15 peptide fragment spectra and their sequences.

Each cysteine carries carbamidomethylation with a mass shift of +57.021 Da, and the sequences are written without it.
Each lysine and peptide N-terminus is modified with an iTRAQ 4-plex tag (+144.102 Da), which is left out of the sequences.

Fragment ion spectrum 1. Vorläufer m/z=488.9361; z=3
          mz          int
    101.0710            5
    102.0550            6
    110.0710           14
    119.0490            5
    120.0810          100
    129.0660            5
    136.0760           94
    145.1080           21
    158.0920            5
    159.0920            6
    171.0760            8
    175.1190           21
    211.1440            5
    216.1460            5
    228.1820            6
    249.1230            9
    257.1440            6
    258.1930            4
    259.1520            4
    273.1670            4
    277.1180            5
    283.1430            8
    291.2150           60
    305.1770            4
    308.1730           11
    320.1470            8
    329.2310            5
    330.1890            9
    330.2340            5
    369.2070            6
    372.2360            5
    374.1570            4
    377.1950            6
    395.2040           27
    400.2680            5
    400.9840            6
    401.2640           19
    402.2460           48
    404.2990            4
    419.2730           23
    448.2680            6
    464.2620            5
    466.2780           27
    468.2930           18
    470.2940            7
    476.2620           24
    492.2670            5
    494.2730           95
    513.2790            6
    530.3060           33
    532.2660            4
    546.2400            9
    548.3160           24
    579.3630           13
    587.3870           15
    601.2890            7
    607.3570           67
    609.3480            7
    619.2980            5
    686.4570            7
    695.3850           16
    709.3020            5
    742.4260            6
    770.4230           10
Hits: {"YSVLYFEQK": 0.99}
Explained peaks: 291.2150 y1, 419.2730 y2, 548.3160 y3, 695.3850 y4, 308.1730 b1, 395.2040 b2, 494.2730 b3, 607.3570 b4, 770.4230 b5, 401.2640 y2-H2O, 402.2460 y2-NH3, 530.3060 y3-H2O, 377.1950 b2-H2O, 476.2620 b3-H2O, 466.2780 a3, 579.3630 a4, 742.4260 a5, 249.1230 internal FE-CO, 277.1180 internal FE, 101.0710 immonium Q, 102.0550 immonium E, 120.0810 immonium F, 136.0760 immonium Y, 145.1080 tag ion

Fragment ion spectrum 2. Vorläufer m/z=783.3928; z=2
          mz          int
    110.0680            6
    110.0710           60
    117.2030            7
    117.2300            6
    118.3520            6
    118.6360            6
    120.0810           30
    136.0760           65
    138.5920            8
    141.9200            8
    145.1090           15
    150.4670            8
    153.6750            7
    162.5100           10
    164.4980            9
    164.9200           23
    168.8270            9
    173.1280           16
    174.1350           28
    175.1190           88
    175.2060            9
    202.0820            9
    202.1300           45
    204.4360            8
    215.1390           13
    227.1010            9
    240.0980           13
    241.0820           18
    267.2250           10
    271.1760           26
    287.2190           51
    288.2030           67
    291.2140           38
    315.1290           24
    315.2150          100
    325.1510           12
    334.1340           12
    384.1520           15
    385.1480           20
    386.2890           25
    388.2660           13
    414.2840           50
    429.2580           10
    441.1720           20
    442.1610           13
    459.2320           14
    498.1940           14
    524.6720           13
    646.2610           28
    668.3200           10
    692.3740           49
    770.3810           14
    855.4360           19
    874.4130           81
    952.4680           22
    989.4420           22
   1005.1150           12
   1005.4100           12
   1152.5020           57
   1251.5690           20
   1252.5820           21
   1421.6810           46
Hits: {"GLVYDYMYELR": 0.99}
Explained peaks: 175.1190 y1, 288.2030 y2, 874.4130 y6, 989.4420 y7, 1152.5020 y8, 1251.5690 y9, 202.1300 b1, 315.2150 b2, 414.2840 b3, 692.3740 b5, 855.4360 b6, 271.1760 y2-NH3, 174.1350 a1, 287.2190 a2, 386.2890 a3, 442.1610 internal YDY, 136.0760 immonium Y, 145.1090 tag ion, 1252.5820 y9 isotope

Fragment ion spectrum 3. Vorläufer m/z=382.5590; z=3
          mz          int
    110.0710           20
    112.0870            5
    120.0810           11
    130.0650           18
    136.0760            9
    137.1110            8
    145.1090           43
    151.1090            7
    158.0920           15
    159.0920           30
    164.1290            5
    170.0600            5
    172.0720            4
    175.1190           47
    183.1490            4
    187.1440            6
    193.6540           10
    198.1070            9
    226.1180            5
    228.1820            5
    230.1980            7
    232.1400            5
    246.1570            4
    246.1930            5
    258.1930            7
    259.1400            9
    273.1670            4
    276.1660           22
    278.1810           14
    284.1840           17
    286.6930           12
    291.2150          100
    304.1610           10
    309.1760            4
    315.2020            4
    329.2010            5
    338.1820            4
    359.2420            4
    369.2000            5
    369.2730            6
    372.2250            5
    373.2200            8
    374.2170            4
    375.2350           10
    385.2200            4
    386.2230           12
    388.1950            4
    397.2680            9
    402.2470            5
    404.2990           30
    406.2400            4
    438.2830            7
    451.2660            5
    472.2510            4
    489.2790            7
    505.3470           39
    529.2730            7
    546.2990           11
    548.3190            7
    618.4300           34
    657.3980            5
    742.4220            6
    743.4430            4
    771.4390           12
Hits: {"RIWGNVTR": 0.99}
Explained peaks: 175.1190 y1, 276.1660 y2, 375.2350 y3, 489.2790 y4, 546.2990 y5, 151.1090 b1++, 657.3980 b4, 329.2010 b4++, 771.4390 b5, 386.2230 b5++, 158.0920 y1-NH3, 259.1400 y2-NH3, 472.2510 y4-NH3, 529.2730 y5-NH3, 397.2680 b2-NH3, 743.4430 a5, 112.0870 immonium R-NH3, 159.0920 immonium W, 145.1090 tag ion

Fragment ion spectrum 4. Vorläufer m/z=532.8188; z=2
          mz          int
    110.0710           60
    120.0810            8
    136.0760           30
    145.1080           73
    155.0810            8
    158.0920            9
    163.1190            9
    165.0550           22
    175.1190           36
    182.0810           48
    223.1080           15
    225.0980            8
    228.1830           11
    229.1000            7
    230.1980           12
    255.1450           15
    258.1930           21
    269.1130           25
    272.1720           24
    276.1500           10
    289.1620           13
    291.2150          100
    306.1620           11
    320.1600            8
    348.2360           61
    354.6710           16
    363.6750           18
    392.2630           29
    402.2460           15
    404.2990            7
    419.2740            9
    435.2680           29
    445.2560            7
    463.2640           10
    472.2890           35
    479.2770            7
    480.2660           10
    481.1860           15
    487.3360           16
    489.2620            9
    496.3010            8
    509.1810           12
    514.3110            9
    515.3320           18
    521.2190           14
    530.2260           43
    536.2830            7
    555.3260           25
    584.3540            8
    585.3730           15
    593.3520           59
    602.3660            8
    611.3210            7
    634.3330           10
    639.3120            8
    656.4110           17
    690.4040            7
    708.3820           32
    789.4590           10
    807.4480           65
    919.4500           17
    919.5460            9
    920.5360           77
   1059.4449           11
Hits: {"IVDLAHPR": 0.99}
Explained peaks: 175.1190 y1, 272.1720 y2, 480.2660 y4, 593.3520 y5, 708.3820 y6, 807.4480 y7, 258.1930 b1, 472.2890 b3, 585.3730 b4, 656.4110 b5, 158.0920 y1-NH3, 255.1450 y2-NH3, 230.1980 a1, 110.0710 immonium H, 145.1080 tag ion

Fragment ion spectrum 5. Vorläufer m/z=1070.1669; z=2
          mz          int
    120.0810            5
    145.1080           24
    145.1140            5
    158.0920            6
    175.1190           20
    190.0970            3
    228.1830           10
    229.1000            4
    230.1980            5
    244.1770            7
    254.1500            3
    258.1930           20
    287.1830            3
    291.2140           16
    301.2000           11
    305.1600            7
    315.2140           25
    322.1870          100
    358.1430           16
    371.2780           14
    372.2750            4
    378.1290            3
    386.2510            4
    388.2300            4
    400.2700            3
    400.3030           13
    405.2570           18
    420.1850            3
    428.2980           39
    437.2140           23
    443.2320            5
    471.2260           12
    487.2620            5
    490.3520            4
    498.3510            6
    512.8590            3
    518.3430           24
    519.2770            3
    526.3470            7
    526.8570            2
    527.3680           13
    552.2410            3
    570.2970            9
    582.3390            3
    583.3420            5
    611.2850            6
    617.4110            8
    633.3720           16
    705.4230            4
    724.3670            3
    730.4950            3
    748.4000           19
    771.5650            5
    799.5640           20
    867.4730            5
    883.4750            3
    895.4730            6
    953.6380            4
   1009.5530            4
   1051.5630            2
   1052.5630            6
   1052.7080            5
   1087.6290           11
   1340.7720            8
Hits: {"VAIVKPGVPMEIVLNK": 0.99}
Explained peaks: 291.2140 y1, 405.2570 y2, 518.3430 y3, 617.4110 y4, 730.4950 y5, 1087.6290 y8, 1340.7720 y11, 244.1770 b1, 315.2140 b2, 428.2980 b3, 527.3680 b4, 799.5640 b5, 953.6380 b7, 1052.7080 b8, 526.8570 b8++, 705.4230 b11++, 388.2300 y2-NH3, 400.3030 a3, 771.5650 a5, 254.1500 internal PGV, 358.1430 internal PME, 471.2260 internal PMEI, 526.3470 internal VKPG, 570.2970 internal PMEIV, 611.2850 internal PGVPME, 145.1080 tag ion

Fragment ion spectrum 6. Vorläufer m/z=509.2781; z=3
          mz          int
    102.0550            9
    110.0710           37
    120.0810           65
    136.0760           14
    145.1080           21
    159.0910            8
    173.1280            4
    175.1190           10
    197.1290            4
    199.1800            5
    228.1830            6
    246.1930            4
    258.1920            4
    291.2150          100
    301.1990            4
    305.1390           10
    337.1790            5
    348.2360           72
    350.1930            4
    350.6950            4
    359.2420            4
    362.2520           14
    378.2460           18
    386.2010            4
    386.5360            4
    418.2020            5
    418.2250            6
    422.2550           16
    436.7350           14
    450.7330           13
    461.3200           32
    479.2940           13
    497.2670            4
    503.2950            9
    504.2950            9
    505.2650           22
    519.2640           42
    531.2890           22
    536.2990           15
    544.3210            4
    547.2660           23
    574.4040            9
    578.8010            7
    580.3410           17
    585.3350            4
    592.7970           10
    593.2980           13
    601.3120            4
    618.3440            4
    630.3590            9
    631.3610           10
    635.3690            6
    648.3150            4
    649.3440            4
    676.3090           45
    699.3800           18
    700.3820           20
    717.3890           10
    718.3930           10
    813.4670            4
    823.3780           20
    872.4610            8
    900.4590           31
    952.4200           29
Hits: {"CLEEFELLGK": 0.99}
Explained peaks: 291.2150 y1, 348.2360 y2, 461.3200 y3, 574.4040 y4, 305.1390 b1, 418.2250 b2, 547.2660 b3, 676.3090 b4, 823.3780 b5, 952.4200 b6, 648.3150 a4, 102.0550 immonium E, 120.0810 immonium F, 145.1080 tag ion

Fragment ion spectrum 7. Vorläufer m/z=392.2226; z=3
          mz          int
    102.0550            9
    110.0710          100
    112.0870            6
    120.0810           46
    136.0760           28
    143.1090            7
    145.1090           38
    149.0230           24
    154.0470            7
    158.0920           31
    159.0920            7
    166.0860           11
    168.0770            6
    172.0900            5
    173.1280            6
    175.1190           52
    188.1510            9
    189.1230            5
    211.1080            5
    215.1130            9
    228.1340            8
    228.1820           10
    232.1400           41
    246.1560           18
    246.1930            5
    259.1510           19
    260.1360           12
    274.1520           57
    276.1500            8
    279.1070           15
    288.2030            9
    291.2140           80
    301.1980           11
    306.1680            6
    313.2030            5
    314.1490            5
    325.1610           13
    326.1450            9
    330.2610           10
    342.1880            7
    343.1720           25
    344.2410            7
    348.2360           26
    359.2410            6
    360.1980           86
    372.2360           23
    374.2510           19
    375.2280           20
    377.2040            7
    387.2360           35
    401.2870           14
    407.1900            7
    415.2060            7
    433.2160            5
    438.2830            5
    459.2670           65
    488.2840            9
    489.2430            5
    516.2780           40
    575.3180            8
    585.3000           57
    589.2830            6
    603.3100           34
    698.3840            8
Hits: {"ELESLVQGR": 0.99}
Explained peaks: 175.1190 y1, 232.1400 y2, 360.1980 y3, 459.2670 y4, 274.1520 b1, 387.2360 b2, 516.2780 b3, 603.3100 b4, 158.0920 y1-NH3, 215.1130 y2-NH3, 342.1880 y3-H2O, 343.1720 y3-NH3, 172.0900 y3-NH3++, 585.3000 b4-H2O, 698.3840 b5-H2O, 246.1560 a1, 359.2410 a2, 488.2840 a3, 575.3180 a4, 228.1340 internal VQ, 102.0550 immonium E, 112.0870 immonium R-NH3, 145.1090 tag ion

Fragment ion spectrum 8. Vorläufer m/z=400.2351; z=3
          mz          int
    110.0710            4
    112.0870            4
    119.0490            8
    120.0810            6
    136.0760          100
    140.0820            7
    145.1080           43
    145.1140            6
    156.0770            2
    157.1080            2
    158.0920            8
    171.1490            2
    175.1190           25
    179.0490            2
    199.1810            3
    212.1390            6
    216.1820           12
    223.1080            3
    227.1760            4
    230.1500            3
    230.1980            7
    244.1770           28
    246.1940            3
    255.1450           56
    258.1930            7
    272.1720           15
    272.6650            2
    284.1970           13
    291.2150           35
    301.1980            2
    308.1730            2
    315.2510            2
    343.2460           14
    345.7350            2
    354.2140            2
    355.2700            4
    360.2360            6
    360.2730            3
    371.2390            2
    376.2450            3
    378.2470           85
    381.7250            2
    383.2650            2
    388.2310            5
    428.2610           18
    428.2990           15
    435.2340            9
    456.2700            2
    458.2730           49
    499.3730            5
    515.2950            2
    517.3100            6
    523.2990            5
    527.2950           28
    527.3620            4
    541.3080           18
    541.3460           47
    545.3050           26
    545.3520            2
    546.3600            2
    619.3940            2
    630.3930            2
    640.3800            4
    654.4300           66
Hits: {"VVDSLYSK": 0.99}
Explained peaks: 291.2150 y1, 378.2470 y2, 541.3080 y3, 244.1770 b1, 343.2460 b2, 458.2730 b3, 545.3050 b4, 360.2360 y2-H2O, 523.2990 y3-H2O, 527.2950 b4-H2O, 640.3800 b5-H2O, 216.1820 a1, 315.2510 a2, 517.3100 a4, 136.0760 immonium Y, 145.1080 tag ion

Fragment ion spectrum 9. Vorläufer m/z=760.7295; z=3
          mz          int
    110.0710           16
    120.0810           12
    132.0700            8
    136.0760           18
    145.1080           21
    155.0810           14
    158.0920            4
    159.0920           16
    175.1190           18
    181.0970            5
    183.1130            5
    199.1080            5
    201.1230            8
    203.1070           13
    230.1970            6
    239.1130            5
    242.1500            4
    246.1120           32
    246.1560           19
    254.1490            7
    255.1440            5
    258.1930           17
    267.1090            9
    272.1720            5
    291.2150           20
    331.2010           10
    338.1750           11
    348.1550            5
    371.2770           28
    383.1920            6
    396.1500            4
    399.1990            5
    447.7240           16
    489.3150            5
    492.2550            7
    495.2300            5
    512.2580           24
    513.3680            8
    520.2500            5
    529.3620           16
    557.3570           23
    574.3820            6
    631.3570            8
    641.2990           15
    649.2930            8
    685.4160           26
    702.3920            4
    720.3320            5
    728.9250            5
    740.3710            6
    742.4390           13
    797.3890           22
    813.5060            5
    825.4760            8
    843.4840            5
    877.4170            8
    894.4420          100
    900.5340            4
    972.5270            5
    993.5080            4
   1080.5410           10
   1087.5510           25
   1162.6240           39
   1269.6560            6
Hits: {"ILWQGTEDLSVPGVEHEAR": 0.99}
Explained peaks: 175.1190 y1, 246.1560 y2, 512.2580 y4, 641.2990 y5, 740.3710 y6, 797.3890 y7, 399.1990 y7++, 894.4420 y8, 447.7240 y8++, 993.5080 y9, 1080.5410 y10, 258.1930 b1, 371.2770 b2, 557.3570 b3, 685.4160 b4, 742.4390 b5, 843.4840 b6, 972.5270 b7, 1087.5510 b8, 158.0920 y1-NH3, 495.2300 y4-NH3, 877.4170 y8-NH3, 825.4760 b6-H2O, 1269.6560 b10-H2O, 230.1970 a1, 529.3620 a3, 155.0810 internal PG, 183.1130 internal LS-H2O, 201.1230 internal LS, 239.1130 internal EH-CO, 254.1490 internal VPG, 267.1090 internal EH, 383.1920 internal PGVE, 396.1500 internal EHE, 520.2500 internal PGVEH, 649.2930 internal PGVEHE, 110.0710 immonium H, 159.0920 immonium W, 145.1080 tag ion

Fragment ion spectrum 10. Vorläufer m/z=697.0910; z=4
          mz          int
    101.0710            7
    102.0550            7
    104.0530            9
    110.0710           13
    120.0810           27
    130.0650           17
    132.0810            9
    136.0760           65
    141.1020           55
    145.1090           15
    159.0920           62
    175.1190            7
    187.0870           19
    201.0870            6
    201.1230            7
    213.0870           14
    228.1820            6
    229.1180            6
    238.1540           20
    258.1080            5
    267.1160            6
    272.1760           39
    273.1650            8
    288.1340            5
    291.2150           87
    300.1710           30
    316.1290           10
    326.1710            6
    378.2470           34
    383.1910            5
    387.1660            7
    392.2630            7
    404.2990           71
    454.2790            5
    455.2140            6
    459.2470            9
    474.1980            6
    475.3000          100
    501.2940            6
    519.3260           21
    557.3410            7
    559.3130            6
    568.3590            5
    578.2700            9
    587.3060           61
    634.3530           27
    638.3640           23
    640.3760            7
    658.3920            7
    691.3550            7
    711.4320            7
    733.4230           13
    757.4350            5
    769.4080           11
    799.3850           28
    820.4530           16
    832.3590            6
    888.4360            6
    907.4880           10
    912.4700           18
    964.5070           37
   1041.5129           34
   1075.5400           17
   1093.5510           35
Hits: {"QWQPDIEWAEQFSGAVMYPSK": 0.99}
Explained peaks: 291.2150 y1, 378.2470 y2, 475.3000 y3, 238.1540 y3++, 638.3640 y4, 769.4080 y5, 273.1650 b1, 459.2470 b2, 587.3060 b3, 799.3850 b5, 912.4700 b6, 1041.5129 b7, 559.3130 a3, 201.0870 internal AE, 201.1230 internal DI-CO, 213.0870 internal PD, 229.1180 internal DI, 258.1080 internal EQ, 288.1340 internal EW-CO, 316.1290 internal EW, 326.1710 internal PDI, 387.1660 internal EWA, 455.2140 internal PDIE, 101.0710 immonium Q, 102.0550 immonium E, 104.0530 immonium M, 120.0810 immonium F, 136.0760 immonium Y, 159.0920 immonium W, 145.1090 tag ion

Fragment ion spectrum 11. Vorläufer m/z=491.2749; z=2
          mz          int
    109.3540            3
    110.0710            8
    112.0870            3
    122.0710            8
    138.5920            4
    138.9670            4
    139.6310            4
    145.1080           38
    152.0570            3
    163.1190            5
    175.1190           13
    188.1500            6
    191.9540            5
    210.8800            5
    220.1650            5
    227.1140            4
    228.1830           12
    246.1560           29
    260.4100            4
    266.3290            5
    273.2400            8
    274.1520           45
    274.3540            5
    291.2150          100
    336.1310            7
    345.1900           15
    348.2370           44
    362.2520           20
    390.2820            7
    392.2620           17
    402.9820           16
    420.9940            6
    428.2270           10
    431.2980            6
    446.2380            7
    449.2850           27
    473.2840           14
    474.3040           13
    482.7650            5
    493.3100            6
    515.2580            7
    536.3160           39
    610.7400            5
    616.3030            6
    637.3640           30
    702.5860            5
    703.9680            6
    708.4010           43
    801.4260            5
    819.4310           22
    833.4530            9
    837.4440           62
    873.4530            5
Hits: {"EATSTGK": 0.99}
Explained peaks: 291.2150 y1, 348.2370 y2, 449.2850 y3, 536.3160 y4, 637.3640 y5, 708.4010 y6, 274.1520 b1, 345.1900 b2, 446.2380 b3, 428.2270 b3-H2O, 515.2580 b4-H2O, 616.3030 b5-H2O, 246.1560 a1, 482.7650 precursor-NH3++, 145.1080 tag ion

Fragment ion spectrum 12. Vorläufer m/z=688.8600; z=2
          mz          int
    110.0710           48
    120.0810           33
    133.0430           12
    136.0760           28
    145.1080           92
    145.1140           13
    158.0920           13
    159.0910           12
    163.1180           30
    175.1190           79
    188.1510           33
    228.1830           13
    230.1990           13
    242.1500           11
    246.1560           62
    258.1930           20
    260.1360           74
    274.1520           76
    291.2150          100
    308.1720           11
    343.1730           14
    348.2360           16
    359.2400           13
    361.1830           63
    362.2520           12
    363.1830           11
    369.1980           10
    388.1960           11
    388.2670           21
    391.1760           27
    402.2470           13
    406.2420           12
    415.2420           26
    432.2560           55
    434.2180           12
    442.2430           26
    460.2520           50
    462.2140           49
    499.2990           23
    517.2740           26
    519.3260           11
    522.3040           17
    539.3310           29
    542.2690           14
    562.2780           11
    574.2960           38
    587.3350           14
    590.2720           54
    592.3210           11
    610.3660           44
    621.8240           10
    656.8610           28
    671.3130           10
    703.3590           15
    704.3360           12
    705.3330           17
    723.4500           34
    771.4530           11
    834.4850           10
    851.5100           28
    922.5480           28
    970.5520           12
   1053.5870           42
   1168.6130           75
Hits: {"DMAQIAPM(+15.99)LAR": 0.99}
Explained peaks: 175.1190 y1, 246.1560 y2, 359.2400 y3, 260.1360 b1, 391.1760 b2, 462.2140 b3, 590.2720 b4, 703.3590 b5, 158.0920 y1-NH3, 539.3310 y5-CH4SO, 610.3660 y6-CH4SO, 723.4500 y7-CH4SO, 851.5100 y8-CH4SO, 922.5480 y9-CH4SO, 1053.5870 y10-CH4SO, 363.1830 a2, 434.2180 a3, 562.2780 a4, 656.8610 precursor-CH4SO++, 145.1080 tag ion

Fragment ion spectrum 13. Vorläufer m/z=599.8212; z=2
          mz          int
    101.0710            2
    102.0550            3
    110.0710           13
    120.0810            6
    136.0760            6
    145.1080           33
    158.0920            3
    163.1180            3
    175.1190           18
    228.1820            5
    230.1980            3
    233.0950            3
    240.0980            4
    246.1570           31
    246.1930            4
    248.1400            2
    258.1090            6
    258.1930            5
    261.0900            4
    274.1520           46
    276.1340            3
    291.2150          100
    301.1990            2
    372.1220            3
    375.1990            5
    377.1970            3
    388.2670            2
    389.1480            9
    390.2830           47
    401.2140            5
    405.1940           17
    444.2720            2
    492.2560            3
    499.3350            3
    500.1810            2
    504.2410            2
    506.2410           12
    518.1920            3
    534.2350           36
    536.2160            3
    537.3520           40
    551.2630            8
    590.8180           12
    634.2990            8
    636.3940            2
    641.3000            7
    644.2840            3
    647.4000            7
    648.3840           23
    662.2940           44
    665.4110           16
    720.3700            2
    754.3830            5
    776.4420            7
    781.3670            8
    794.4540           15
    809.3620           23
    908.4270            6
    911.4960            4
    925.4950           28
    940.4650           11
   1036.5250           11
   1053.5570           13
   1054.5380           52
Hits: {"EMEQFVK": 0.99}
Explained peaks: 291.2150 y1, 390.2830 y2, 537.3520 y3, 665.4110 y4, 794.4540 y5, 925.4950 y6, 274.1520 b1, 405.1940 b2, 534.2350 b3, 662.2940 b4, 809.3620 b5, 908.4270 b6, 647.4000 y4-H2O, 648.3840 y4-NH3, 776.4420 y5-H2O, 644.2840 b4-H2O, 246.1570 a1, 377.1970 a2, 506.2410 a3, 634.2990 a4, 781.3670 a5, 590.8180 precursor-H2O++, 233.0950 internal ME-CO, 240.0980 internal EQ-H2O, 248.1400 internal QF-CO, 258.1090 internal EQ, 261.0900 internal ME, 276.1340 internal QF, 389.1480 internal MEQ, 536.2160 internal MEQF, 101.0710 immonium Q, 102.0550 immonium E, 120.0810 immonium F, 145.1080 tag ion

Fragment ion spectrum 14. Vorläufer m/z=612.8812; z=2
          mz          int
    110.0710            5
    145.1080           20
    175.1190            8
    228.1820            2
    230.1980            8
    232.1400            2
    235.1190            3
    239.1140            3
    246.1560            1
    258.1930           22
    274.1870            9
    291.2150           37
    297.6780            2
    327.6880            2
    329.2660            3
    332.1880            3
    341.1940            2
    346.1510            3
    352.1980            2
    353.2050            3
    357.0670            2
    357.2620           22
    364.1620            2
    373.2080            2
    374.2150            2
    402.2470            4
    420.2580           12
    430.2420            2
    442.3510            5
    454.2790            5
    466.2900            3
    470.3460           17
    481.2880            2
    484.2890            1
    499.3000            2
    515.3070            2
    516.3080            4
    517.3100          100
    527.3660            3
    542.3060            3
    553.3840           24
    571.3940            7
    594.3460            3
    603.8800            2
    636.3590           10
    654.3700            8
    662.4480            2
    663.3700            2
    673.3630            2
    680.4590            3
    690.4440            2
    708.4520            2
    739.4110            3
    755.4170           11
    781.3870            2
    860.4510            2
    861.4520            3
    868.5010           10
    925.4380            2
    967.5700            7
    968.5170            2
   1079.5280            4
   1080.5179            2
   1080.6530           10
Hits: {"LVLTHPEK": 0.99}
Explained peaks: 291.2150 y1, 420.2580 y2, 517.3100 y3, 654.3700 y4, 327.6880 y4++, 755.4170 y5, 868.5010 y6, 967.5700 y7, 484.2890 y7++, 258.1930 b1, 357.2620 b2, 470.3460 b3, 571.3940 b4, 708.4520 b5, 274.1870 y1-NH3, 402.2470 y2-H2O, 499.3000 y3-H2O, 636.3590 y4-H2O, 553.3840 b4-H2O, 690.4440 b5-H2O, 230.1980 a1, 329.2660 a2, 442.3510 a3, 680.4590 a5, 603.8800 precursor-H2O++, 235.1190 internal HP, 239.1140 internal TH, 346.1510 internal HPE-H2O, 352.1980 internal LTH, 364.1620 internal HPE, 110.0710 immonium H, 145.1080 tag ion

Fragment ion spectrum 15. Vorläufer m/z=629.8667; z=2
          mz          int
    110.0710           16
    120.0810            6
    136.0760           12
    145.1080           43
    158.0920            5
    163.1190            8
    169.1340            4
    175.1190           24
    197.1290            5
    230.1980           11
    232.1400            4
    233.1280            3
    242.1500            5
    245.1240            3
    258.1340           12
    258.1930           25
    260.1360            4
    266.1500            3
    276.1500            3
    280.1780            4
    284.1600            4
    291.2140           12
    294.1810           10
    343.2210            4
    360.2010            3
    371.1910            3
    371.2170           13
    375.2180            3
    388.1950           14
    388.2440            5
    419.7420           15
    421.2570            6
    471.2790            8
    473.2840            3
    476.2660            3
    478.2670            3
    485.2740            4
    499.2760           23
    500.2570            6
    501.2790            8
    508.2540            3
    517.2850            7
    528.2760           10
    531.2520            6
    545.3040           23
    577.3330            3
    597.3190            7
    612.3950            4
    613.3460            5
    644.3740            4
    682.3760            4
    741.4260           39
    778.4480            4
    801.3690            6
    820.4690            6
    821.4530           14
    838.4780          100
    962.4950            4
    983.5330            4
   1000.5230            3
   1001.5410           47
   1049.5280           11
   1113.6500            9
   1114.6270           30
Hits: {"IYPPVPSVSR": 0.99}
Explained peaks: 175.1190 y1, 545.3040 y5, 644.3740 y6, 741.4260 y7, 371.2170 y7++, 838.4780 y8, 419.7420 y8++, 1001.5410 y9, 501.2790 y9++, 258.1930 b1, 421.2570 b2, 158.0920 y1-NH3, 245.1240 y2-NH3, 528.2760 y5-NH3, 820.4690 y8-H2O, 821.4530 y8-NH3, 983.5330 y9-H2O, 230.1980 a1, 169.1340 internal PV-CO, 197.1290 internal PV, 266.1500 internal VPS-H2O, 284.1600 internal VPS, 294.1810 internal PPV, 371.1910 internal PSVS, 478.2670 internal PPVPS, 577.3330 internal PPVPSV, 136.0760 immonium Y, 145.1080 tag ion

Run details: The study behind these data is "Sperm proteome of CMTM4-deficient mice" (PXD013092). Organism(s): Mus musculus. Sample details: material: sperm; itraq mix: Cmtm4 knockout and wild type. The digest was prepared with trypsin. Instrument = Q Exactive.